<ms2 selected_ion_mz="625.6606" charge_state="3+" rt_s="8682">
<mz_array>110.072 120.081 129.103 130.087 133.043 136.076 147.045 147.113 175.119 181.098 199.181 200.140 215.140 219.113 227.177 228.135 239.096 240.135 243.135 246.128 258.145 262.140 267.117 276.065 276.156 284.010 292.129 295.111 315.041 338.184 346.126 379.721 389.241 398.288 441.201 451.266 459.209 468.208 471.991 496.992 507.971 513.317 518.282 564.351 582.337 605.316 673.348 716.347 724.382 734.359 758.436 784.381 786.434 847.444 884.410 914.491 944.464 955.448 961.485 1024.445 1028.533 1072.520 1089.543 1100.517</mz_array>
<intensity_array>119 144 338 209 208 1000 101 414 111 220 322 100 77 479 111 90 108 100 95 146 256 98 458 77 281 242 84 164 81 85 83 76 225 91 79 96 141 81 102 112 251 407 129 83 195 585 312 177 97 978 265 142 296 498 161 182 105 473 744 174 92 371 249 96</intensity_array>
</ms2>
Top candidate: RKLDC[Carbamidomethyl]IQNLESEIEK, 99%
Modified residues: carbamidomethylation on C5
Monoisotopic mass: 1873.9568 Da
Precursor error: +1.7 ppm
Explained intensity: 56%
From protein: Transcription regulator protein BACH1 (BACH1, O14867)
Location: 577-591
Species: Homo sapiens
Measured neutral mass: 1873.960 Da
Residues the ladder does not order: R1-L3
Annotated peaks: 147.113 y1; 276.156 y2; 389.241 y3; 518.282 y4; 605.316 y5; 734.359 y6; 847.444 y7; 961.485 y8; 1089.543 y9; 398.288 b3; 513.317 b4; 673.348 b5; 786.434 b6; 914.491 b7; 1028.533 b8; 129.103 y1-H2O; 130.087 y1-NH3; 258.145 y2-H2O; 716.347 y6-H2O; 944.464 y8-NH3; 1072.520 y9-NH3; 758.436 a6; 200.140 internal-NL-CO; 215.140 internal-LE-CO; 228.135 internal-NL; 243.135 internal-LE; 276.065 internal-DC[Carbamidomethyl]; 346.126 internal-ESE; 459.209 internal-LESE; 133.043 Imm-C(cam)

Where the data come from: Taxonomy: Homo sapiens. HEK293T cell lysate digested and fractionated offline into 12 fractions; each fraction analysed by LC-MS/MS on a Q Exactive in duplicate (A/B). The sample: strain: HEK293T; material: cells; method: Q Exactive, data-dependent MS/MS. Proteolytic enzyme: trypsin. Fragmentation | HCD.